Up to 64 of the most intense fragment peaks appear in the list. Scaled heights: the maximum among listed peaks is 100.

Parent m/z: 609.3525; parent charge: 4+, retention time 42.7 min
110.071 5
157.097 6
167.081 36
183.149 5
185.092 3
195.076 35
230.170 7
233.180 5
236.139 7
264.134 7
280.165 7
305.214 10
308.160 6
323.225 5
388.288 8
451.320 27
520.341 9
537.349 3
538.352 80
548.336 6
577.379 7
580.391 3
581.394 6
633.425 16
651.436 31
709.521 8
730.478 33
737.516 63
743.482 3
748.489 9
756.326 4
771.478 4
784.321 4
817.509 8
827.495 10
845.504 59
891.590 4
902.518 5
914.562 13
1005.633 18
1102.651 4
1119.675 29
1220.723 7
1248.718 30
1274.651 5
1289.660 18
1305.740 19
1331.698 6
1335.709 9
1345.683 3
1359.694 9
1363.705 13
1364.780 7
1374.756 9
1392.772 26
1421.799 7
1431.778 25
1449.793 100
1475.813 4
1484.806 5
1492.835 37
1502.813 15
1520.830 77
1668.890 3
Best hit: (+304.21)-K(+304.21)PGNNEGSGAPS(-18.01)PLSK(+304.21)
Certainty: probable, 85%
Also possible: none of these (outside chance, 15%)
PTMs: a TMTpro tag on the N-terminus, a TMTpro tag on K1, dehydration on S12 and a TMTpro tag on K16
Mass error: +0.5 ppm
Bond coverage: 14 of 15
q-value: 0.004
Protein match: Clathrin coat assembly protein AP180 (Snap91, Q05140)
Protein positions: 289-304
Organism: Rattus norvegicus
Explained peaks:
* 451.32 = y1
* 538.35 = y2
* 651.44 = y3
* 748.49 = y4
* 817.51 = y5
* 914.56 = y6
* 737.52 = b1
* 891.59 = b3
* 1005.63 = b4
* 1119.68 = b5
* 1248.72 = b6
* 1305.74 = b7
* 1392.77 = b8
* 1449.79 = b9
* 1520.83 = b10
* 520.34 = y2-H2O
* 633.43 = y3-H2O
* 730.48 = y4-H2O
* 1102.65 = b5-NH3
* 1374.76 = b8-H2O
* 1431.78 = b9-H2O
* 1502.81 = b10-H2O
* 1668.89 = b12-H2O
* 709.52 = a1
* 1220.72 = a6
* 1364.78 = a8
* 1421.80 = a9
* 1492.84 = a10
* 167.08 = internal-PS(-18.01)
* 264.13 = internal-PS(-18.01)P
* 280.17 = internal-S(-18.01)PL
* 305.21 = intact tag

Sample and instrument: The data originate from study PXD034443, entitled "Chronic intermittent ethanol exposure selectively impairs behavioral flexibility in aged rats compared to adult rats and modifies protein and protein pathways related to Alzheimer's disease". Sample source (organism): Rattus norvegicus. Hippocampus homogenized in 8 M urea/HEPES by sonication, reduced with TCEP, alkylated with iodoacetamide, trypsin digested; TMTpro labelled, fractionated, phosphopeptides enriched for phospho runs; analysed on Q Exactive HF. Sample conditions: material: hippocampus; time: aged (70 weeks old at start); tmt mix: ethanol gavage and water gavage rats; fraction: 11. For digestion, trypsin was used. The experiment used Q Exactive HF as its mass spectrometer.